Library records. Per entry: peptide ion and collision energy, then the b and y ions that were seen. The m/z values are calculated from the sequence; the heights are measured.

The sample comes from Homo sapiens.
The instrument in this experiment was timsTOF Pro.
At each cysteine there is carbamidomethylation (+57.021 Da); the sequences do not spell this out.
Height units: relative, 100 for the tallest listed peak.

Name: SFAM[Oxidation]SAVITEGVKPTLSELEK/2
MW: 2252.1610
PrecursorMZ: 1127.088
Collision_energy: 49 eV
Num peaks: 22
276.155 87 y2
306.145 65 b3
389.239 11 y3
453.180 71 b4
518.282 58 y4
540.212 52 b5
605.314 36 y5
611.249 73 b6
710.318 100 b7
718.398 12 y6
819.446 52 y7
823.402 57 b8
916.499 12 y8
1044.594 38 y9
1143.662 31 y10
1200.683 34 y11
1209.582 56 b12
1329.726 57 y12
1337.677 26 b13
1430.774 48 y13
1543.858 11 y14
1642.926 15 y15

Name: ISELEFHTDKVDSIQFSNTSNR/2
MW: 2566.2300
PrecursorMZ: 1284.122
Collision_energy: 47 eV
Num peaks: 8
678.317 50 y6
825.385 48 y7
856.420 100 b7
953.444 17 y8
1153.560 59 y10
1268.587 47 y11
1367.655 56 y12
1495.750 41 y13

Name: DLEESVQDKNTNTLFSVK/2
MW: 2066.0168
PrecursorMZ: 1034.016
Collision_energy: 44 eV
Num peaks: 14
246.181 50 y2
333.213 36 y3
358.161 57 b3
480.282 100 y4
487.203 68 b4
574.235 11 b5
593.366 63 y5
673.304 24 b6
694.413 28 y6
808.456 51 y7
916.389 27 b8
1023.547 77 y9
1151.642 53 y10
1266.669 58 y11

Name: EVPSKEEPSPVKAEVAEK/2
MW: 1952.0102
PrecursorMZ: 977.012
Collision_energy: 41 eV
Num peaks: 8
347.193 17 y3
446.261 67 y4
575.304 71 y5
799.383 40 b7
983.468 100 b9
1057.589 90 y10
1154.642 59 y11
1540.822 60 y14

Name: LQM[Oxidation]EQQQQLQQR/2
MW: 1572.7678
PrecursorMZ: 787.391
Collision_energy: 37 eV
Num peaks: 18
242.150 30 b2
303.178 46 y2
389.185 43 b3
431.236 100 y3
518.228 37 b4
544.320 65 y4
646.286 30 b5
672.379 96 y5
774.345 21 b6
800.437 71 y6
902.404 17 b7
928.496 17 y7
1030.462 3 b8
1056.554 23 y8
1143.546 12 b9
1185.597 38 y9
1271.605 14 b10
1332.632 28 y10

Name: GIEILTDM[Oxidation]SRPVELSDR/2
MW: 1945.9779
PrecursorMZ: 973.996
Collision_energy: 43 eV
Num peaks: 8
290.146 32 y2
490.262 100 y4
526.324 65 b5
619.305 30 y5
718.373 70 y6
815.426 34 y7
889.434 32 b8
976.466 91 b9

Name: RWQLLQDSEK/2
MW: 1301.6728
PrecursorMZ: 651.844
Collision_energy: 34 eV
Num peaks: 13
343.188 55 b2
363.187 81 y3
471.246 93 b3
478.214 78 y4
584.330 66 b4
606.273 82 y5
697.414 76 b5
719.357 61 y6
825.473 61 b6
940.500 84 b7
1027.532 100 b8
1146.579 66 y9
1156.575 52 b9

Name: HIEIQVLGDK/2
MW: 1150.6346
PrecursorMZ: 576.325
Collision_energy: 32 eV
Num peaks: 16
251.150 48 b2
262.140 32 y2
319.161 62 y3
380.193 29 b3
432.245 23 y4
493.277 89 b4
531.314 31 y5
621.336 100 b5
659.372 33 y6
720.404 37 b6
772.456 33 y7
833.488 28 b7
890.509 14 b8
901.499 52 y8
1005.536 10 b9
1014.583 17 y9

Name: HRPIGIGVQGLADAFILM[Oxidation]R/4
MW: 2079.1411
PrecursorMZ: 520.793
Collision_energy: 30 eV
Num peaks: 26
294.167 27 b2
322.154 61 y2
337.708 80 b6++
366.219 39 b7++
415.753 29 b8++
435.238 40 y3
479.783 40 b9++
504.304 42 b4
508.293 100 b10++
533.292 37 y9++
548.323 58 y4
561.326 54 b5
564.835 68 b11++
600.354 51 b12++
657.867 44 b13++
674.410 88 b6
693.386 31 b14++
695.391 62 y5
731.431 93 b7
766.428 30 y6
830.500 27 b8
881.455 31 y7
952.492 17 y8
958.558 16 b9
1015.580 17 b10
1128.664 7 b11

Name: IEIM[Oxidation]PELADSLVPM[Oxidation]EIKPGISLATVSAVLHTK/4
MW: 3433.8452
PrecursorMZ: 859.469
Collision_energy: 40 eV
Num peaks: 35
243.134 31 b2
299.190 34 y5++
356.218 65 b3
385.219 28 y3
478.282 37 y9++
498.303 100 y4
503.253 73 b4
513.801 27 y10++
597.372 28 y5
668.409 25 y6
670.401 13 y13++
729.349 24 b6
747.438 23 y15++
755.441 70 y7
811.485 35 y16++
842.433 12 b7
854.509 22 y8
913.470 17 b8
932.549 18 y18++
955.557 17 y9
971.499 26 b17++
1006.066 28 y19++
1020.026 10 b18++
1026.594 11 y10
1028.497 6 b9
1048.536 11 b19++
1054.593 38 y20++
1104.127 19 y21++
1115.529 14 b10
1139.678 20 y11
1160.669 38 y22++
1228.613 5 b11
1261.699 33 y24++
1418.280 16 y27++
1493.869 27 y15

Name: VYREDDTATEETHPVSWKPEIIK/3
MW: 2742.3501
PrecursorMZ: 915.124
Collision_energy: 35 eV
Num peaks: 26
260.197 65 y2
373.281 12 y3
419.240 68 b3
526.238 99 b9++
598.856 69 y10++
599.376 48 y5
655.281 27 b11++
663.310 39 b5
667.385 51 y11++
705.805 64 b12++
717.909 100 y12++
774.334 95 b13++
778.337 52 b6
872.395 83 b15++
897.475 37 y15++
913.551 73 y7
915.911 78 b16++
983.518 45 y17++
1000.583 11 y8
1041.031 67 y18++
1072.998 93 b18++
1163.066 28 y20++
1242.588 61 b21++
1309.554 37 b11
1410.602 24 b12
1547.661 15 b13

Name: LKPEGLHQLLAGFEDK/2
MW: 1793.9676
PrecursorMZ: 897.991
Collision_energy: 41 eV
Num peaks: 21
262.140 48 y2
339.239 9 b3
391.182 29 y3
468.282 61 b4
525.303 42 b5
538.251 53 y4
595.272 100 y5
638.387 40 b6
666.309 62 y6
775.446 40 b7
779.393 70 y7
892.477 48 y8
903.505 43 b8
1016.589 32 b9
1020.536 46 y9
1129.673 18 b10
1157.595 63 y10
1200.710 33 b11
1270.679 27 y11
1327.700 19 y12
1553.796 8 y14

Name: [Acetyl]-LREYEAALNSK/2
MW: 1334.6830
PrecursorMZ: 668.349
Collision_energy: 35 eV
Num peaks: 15
234.145 35 y2
348.188 58 y3
441.246 25 b3
461.272 18 y4
532.309 34 y5
603.346 33 y6
604.309 17 b4
733.352 39 b5
804.389 29 b6
875.426 100 b7
895.452 44 y8
988.510 52 b8
1024.495 12 y9
1102.553 12 b9
1189.585 20 b10

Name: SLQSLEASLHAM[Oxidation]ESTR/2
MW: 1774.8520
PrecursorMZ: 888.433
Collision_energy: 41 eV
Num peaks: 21
201.123 71 b2
276.167 60 y2
329.182 56 b3
363.199 80 y3
416.214 35 b4
492.241 61 y4
529.298 57 b5
639.277 10 y5
658.341 100 b6
710.314 59 y6
729.378 44 b7
816.410 38 b8
847.373 34 y7
960.457 47 y8
1047.489 23 y9
1066.553 44 b10
1118.526 37 y10
1137.590 10 b11
1247.568 27 y11
1413.668 64 b13
1447.685 47 y13